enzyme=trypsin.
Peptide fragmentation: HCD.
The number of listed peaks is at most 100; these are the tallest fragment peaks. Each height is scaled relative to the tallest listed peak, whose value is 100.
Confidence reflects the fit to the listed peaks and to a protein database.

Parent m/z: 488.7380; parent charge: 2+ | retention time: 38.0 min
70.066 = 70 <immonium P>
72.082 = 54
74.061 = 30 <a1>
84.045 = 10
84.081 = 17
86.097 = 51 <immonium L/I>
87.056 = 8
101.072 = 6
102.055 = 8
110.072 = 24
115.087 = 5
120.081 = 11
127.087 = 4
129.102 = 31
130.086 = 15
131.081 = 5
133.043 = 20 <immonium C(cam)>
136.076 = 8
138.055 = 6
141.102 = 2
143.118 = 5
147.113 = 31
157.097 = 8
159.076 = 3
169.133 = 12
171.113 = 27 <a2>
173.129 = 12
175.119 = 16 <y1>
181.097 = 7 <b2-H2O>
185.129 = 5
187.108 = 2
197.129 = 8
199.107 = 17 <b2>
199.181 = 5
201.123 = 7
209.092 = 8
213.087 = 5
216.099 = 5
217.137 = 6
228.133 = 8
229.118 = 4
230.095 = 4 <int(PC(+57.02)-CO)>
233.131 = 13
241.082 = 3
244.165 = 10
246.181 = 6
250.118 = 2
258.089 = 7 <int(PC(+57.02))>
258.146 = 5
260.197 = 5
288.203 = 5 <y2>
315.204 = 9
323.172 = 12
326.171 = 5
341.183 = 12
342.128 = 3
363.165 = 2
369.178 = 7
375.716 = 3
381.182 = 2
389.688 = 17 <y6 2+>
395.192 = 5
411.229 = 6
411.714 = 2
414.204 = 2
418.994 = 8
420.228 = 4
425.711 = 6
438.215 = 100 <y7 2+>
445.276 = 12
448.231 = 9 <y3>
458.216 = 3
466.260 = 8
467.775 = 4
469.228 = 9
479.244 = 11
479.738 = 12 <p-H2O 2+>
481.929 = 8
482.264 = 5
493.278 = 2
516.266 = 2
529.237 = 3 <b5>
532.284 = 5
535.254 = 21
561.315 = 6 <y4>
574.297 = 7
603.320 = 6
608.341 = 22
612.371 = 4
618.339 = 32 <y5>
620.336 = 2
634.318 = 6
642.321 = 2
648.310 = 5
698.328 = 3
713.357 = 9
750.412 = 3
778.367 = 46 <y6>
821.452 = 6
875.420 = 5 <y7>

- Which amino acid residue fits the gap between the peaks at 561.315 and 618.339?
  It works out to 57.024, which fits glycine (G) (residue mass 57.021).

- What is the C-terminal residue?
  That is arginine (R).

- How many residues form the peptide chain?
  Length: 8 residues.

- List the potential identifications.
  TPC(+57.02)GLC(+57.02)LR (confident, 99%)

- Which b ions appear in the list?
  b2 and b5.

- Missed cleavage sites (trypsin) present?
  No.

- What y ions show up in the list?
  y1, y2, y3, y4, y5, y6 and y7.

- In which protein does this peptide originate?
  Histone-lysine N-methyltransferase SETDB1 (SETDB1, Q15047), residues 629 to 636.